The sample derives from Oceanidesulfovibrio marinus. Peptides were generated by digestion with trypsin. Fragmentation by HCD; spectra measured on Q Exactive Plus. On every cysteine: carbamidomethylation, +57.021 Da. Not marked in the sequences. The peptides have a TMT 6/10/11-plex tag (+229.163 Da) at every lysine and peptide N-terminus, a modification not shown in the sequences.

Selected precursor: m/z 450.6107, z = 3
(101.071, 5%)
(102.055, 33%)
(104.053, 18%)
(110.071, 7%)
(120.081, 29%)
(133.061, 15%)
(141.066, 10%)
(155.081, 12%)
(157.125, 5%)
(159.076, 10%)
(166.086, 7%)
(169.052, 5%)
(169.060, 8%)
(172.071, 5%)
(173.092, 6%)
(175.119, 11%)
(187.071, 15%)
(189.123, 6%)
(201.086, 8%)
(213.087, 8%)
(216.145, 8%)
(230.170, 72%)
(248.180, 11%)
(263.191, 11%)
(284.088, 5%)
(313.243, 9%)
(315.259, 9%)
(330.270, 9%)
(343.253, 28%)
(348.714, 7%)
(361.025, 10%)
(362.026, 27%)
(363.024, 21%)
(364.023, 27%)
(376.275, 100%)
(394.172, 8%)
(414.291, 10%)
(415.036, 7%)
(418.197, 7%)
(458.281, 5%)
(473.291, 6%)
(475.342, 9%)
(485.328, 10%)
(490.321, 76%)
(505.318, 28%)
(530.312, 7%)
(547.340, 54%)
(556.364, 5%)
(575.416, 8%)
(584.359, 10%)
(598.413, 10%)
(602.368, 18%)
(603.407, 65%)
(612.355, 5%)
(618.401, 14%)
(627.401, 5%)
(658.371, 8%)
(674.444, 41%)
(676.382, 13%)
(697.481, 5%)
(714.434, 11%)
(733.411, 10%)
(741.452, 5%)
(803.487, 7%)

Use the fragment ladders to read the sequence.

The neutral mass calculated from the precursor m/z 450.6107 and charge 3+ is 1348.810 Da.

y series | from C-terminus | start H2O + H+ (19.018):
y1 376.275: +357.257 = K(+229.16)
y3 547.340: +171.065 = a gap that fits G + N (order open)
y4 676.382: +129.042 = E
Beyond the last y ion, up to the whole peptide (MH+): 673.44 = a gap that fits K(+229.16) + S, after taking off the terminal +229.16 (order open)

The b ladder begins at 1.007 (a proton) and is read from the N-terminus:
b1 343.253: +342.246 = L/I with the terminal +229.16
b2 490.321: +147.068 = F
b3 603.407: +113.086 = L/I
b4 674.444: +71.037 = A
b5 803.487: +129.043 = E
Mass difference, last b ion to MH+ minus H2O: 528.32 = a stretch of undetermined residues

These singly charged ions give only part of the sequence: LFLAE[171.065]K. Each L may be isoleucine.

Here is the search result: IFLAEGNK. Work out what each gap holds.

171.065: GN, 171.064 by calculation
Whole peptide: calculated 1348.812 Da, measured 1348.810.

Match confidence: secure, 99%
Ions assigned: {"102.055": "Imm-E", "120.081": "Imm-F", "159.076": "internal EG-CO", "169.060": "internal EG-H2O", "172.071": "internal GN", "173.092": "internal AE-CO", "187.071": "internal EG", "201.086": "internal AE", "230.170": "cleaved tag", "315.259": "a1", "343.253": "b1", "376.275": "y1", "473.291": "y2-NH3", "490.321": "b2", "530.312": "y3-NH3", "547.340": "y3", "575.416": "a3", "603.407": "b3", "658.371": "y4-H2O", "674.444": "b4", "676.382": "y4", "803.487": "b5"}